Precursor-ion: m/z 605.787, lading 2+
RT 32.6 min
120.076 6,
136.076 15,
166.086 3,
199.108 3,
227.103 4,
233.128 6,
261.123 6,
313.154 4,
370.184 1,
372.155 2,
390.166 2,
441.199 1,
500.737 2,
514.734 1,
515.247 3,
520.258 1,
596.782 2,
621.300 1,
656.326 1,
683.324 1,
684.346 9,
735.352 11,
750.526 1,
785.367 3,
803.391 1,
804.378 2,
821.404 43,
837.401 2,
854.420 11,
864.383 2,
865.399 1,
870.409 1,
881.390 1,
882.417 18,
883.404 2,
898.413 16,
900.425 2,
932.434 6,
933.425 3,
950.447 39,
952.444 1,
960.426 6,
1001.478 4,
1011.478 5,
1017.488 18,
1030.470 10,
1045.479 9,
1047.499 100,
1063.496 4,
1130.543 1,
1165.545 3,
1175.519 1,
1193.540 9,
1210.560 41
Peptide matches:
#1 YPEHRTNFF (0.99)
Formula: C57H75N15O15 | Intensity explained: 80% | Bond coverage: 7 of 8 | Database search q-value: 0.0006 | Protein match: Exportin-1 (XPO1, O14980) | Location: 841-849 | Measured neutral mass: 1209.559 Da | Order not shown by the fragments: T6-N7
Marked peaks: Y immonium 136.08 | y1 166.09 | int(PE-CO) 199.11 | int(PE) 227.10 | a2 233.13 | b2 261.12 | y2 313.15 | b3-H2O 372.16 | b3 390.17 | b7-NH3(2+) 441.20 | b8-NH3(2+) 514.73 | y8-H2O(2+) 515.25 | int(PEHR) 520.26 | precursor-H2O(2+) 596.78 | b5 683.32 | y5 684.35 | int(PEHRTN) 735.35 | y6-H2O 803.39 | y6-NH3 804.38 | y6 821.40 | b7-NH3 881.39 | b7 898.41 | y7-H2O 932.43 | y7-NH3 933.43 | y7 950.45 | a8 1017.49 | y8-NH3 1030.47 | b8 1045.48 | y8 1047.50 | precursor 1210.56

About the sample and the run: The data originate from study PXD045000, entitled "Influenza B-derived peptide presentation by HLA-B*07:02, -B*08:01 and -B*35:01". Biological source: Homo sapiens. Cryomilled cell lysis, HLA-I immunoaffinity purification with W6/32, acid elution, RP-HPLC fractionation pooled into 9 pools, iRT peptides spiked; DDA LC-MS/MS on Q Exactive Plus. Conditions of this sample: strain: C1R.B*07:02; material: B-lymphoblastoid cells; genotype: transfected with HLA-B*07:02; treatment: uninfected; extract: HLA class I peptides immunopurified with W6/32 antibody; fraction: pool 8. Prep note: protease digestion skipped.